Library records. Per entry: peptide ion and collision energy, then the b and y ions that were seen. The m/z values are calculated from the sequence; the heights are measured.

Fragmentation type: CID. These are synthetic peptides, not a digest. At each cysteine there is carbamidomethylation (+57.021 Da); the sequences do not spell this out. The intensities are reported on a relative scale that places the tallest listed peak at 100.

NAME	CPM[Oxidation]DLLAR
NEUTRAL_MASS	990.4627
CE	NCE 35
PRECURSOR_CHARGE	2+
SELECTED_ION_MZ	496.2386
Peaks
(175.119, 23) y1
(246.156, 72) y2
(258.091, 26) b2
(294.179, 1) y5(2+)
(359.240, 100) y3
(367.697, 30) y6(2+)
(405.126, 7) b3
(416.223, 81) y7(2+)
(472.324, 63) y4
(520.153, 18) b4
(587.351, 54) y5
(633.237, 11) b5
(734.387, 70) y6
(746.321, 16) b6
(817.358, 9) b7
(831.439, 11) y7
END

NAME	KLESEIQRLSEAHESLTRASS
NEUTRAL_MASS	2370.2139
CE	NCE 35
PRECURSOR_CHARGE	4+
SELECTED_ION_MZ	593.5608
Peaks
(186.118, 1) b3(2+)
(193.082, 1) y2
(242.186, 3) b2
(261.138, 1) y5(2+)
(264.119, 1) y3
(294.155, 1) b5(2+)
(317.680, 1) y6(2+)
(350.697, 1) b6(2+)
(361.196, 1) y7(2+)
(366.549, 1) b9(3+)
(371.229, 2) b3
(395.559, 1) b10(3+)
(396.527, 1) y11(3+)
(414.727, 1) b7(2+)
(420.220, 6) y4
(425.537, 2) y12(3+)
(425.717, 2) y8(2+)
(458.261, 2) b4
(462.253, 2) b12(3+)
(463.232, 2) y13(3+)
(492.777, 13) b8(2+)
(494.246, 15) y9(2+)
(507.939, 16) b13(3+)
(515.266, 3) y14(3+)
(521.268, 33) y5
(529.765, 46) y10(2+)
(549.319, 8) b9(2+)
(550.953, 24) b14(3+)
(557.952, 12) y15(3+)
(579.964, 27) b15(3+)
(587.304, 1) b5
(595.646, 1) y16(3+)
(617.658, 5) b16(3+)
(634.352, 22) y6
(637.802, 4) y12(2+)
(638.661, 6) y17(3+)
(651.341, 3) b17(3+)
(657.357, 62) b11(2+)
(667.671, 14) y18(3+)
(692.875, 25) b12(2+)
(694.344, 6) y13(2+)
(700.388, 3) b6
(703.375, 7) b18(3+)
(710.686, 54) y19(3+)
(721.384, 70) y7
(748.380, 100) y20(3+)
(756.064, 6) b20(3+)
(761.405, 37) b13(2+)
(772.395, 3) y14(2+)
(825.926, 5) b14(2+)
(828.446, 3) b7
(836.424, 6) y15(2+)
(850.427, 46) y8
(869.442, 1) b15(2+)
(892.966, 3) y16(2+)
(957.487, 1) y17(2+)
(976.508, 1) b17(2+)
(984.547, 2) b8
(987.485, 2) y9
(1001.003, 8) y18(2+)
(1054.558, 1) b18(2+)
(1058.522, 1) y10
(1065.525, 1) y19(2+)
(1090.077, 1) b19(2+)
(1097.631, 1) b9
(1184.663, 1) b10
(1187.565, 1) y11
(1274.597, 1) y12
(1313.706, 1) b11
(1384.743, 1) b12
(1387.681, 1) y13
END

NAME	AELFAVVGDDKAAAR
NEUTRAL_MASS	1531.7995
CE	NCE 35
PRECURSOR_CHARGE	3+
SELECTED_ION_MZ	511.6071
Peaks
(175.119, 1) y1
(194.619, 1) y4(2+)
(201.087, 9) b2
(246.156, 1) y2
(258.666, 1) y5(2+)
(314.171, 5) b3
(316.180, 1) y6(2+)
(317.193, 1) y3
(373.693, 2) y7(2+)
(388.230, 1) y4
(402.204, 4) y8(2+)
(451.738, 6) y9(2+)
(461.239, 3) b4
(501.272, 7) y10(2+)
(516.325, 1) y5
(532.277, 2) b5
(536.791, 23) y11(2+)
(573.295, 1) b11(2+)
(608.814, 1) b12(2+)
(610.325, 46) y12(2+)
(631.345, 2) b6
(631.352, 2) y6
(644.333, 1) b13(2+)
(666.867, 100) y13(2+)
(679.851, 1) b14(2+)
(730.413, 1) b7
(731.388, 3) y14(2+)
(746.379, 1) y7
(787.435, 1) b8
(803.401, 1) y8
(902.462, 1) b9
(902.469, 1) y9
(1001.537, 1) y10
(1017.489, 1) b10
(1072.575, 1) y11
(1145.584, 1) b11
(1216.621, 1) b12
END